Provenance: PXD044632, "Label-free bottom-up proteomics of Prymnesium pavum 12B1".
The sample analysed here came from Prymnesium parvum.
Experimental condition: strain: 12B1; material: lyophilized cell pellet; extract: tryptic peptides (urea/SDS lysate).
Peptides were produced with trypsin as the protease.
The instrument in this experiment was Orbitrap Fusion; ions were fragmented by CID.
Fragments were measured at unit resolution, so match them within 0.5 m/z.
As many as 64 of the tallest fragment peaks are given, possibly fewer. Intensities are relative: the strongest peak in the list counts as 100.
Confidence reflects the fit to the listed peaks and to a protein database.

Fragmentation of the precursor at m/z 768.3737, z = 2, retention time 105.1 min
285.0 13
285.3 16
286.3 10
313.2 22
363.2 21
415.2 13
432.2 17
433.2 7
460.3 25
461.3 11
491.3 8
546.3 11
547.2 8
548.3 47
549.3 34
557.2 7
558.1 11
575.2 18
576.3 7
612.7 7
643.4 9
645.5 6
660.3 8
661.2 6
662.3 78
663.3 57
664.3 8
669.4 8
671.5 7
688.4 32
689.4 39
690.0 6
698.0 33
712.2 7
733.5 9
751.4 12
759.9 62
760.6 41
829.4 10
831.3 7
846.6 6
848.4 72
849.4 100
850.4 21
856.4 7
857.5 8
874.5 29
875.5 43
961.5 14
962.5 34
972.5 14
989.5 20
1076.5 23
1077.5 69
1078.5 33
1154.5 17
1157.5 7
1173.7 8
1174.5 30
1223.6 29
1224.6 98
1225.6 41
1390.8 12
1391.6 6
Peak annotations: 363.2 y3, 491.3 y4, 548.3 y5, 662.3 y6, 848.4 y7, 961.5 y8, 1076.5 y9, 1223.6 y10, 313.2 b4, 460.3 b5, 575.2 b6, 688.4 b7, 874.5 b8, 1173.7 b11, 831.3 y7-NH3, 557.2 b6-H2O, 671.5 b7-NH3, 856.4 b8-H2O, 432.2 a5, 576.3 b6 isotope
Peptide matches:
* AAGLFDLWNGQTDK (0.99)
Monoisotopic mass: 1534.7416 Da
Mass error: -5.7 ppm
Share of listed intensity explained: 32%
Cleavages seen: 8 of 13
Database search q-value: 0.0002
Organism: Prymnesium parvum
Observed mass: 1534.733 Da